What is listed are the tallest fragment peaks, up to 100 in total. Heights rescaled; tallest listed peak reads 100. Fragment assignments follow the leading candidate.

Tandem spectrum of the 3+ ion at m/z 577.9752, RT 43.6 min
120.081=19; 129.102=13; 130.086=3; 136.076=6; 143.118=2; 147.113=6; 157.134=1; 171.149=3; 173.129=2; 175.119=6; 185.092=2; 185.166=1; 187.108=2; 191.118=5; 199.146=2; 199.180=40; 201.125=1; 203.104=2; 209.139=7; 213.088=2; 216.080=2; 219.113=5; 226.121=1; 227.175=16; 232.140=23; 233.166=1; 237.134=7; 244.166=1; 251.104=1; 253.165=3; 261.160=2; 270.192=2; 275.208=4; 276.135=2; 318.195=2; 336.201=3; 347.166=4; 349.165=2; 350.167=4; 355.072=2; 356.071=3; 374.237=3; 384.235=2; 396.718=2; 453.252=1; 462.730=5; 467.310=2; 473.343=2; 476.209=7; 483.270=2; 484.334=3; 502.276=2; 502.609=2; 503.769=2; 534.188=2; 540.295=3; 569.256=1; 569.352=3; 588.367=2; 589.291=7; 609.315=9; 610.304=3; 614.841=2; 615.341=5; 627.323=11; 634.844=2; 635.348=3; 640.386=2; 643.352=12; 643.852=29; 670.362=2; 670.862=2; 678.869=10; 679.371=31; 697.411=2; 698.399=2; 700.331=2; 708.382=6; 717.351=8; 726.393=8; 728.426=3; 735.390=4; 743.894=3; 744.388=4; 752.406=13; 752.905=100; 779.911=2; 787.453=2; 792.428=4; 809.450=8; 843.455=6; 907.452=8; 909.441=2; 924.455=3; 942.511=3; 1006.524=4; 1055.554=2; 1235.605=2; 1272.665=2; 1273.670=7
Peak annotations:
147.113 y1 +K
275.208 y2 +K
473.343 y4 +VV
588.367 y5 +D
792.428 y7 +GM[+15.9949]
396.718 y7++
907.452 y8 +D
1006.524 y9 +V
503.769 y9++
237.134 b2 +HV
336.201 b3 +V
483.270 b4 +F
540.295 b5 +G
627.323 b6 +S
726.393 b7 +V
129.102 y1-H2O
130.086 y1-NH3
728.426 y7-CH4SO
843.455 y8-CH4SO
318.195 b3-H2O
609.315 b6-H2O
708.382 b7-H2O
209.139 a2
698.399 a7
120.081 F immonium
Peptide candidates:
1) HVVFGSVVDGM[+15.9949]DVVKK [confident]
Modifications: oxidation on M11; Formula: C77H126N20O23S; Monoisotopic mass: 1730.9025 Da; Share of listed intensity explained: 23%; Source protein: Peptidyl-prolyl cis-trans isomerase (Esi_0107_0076, D7FHE4); Taxon: Ectocarpus siliculosus; Neutral mass: 1730.904 Da; Order not shown by the fragments: H1-V2, G10-M11

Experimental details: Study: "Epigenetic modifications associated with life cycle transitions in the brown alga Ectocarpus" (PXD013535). Derived from Ectocarpus siliculosus. Experimental condition: strain: Ec32; material: histones from isolated nuclei; extract: acid-extracted histones, SDS-PAGE gel band, protease digest. enzyme=trypsin. For these measurements the instrument was Q Exactive HF-X and fragmentation was done by HCD.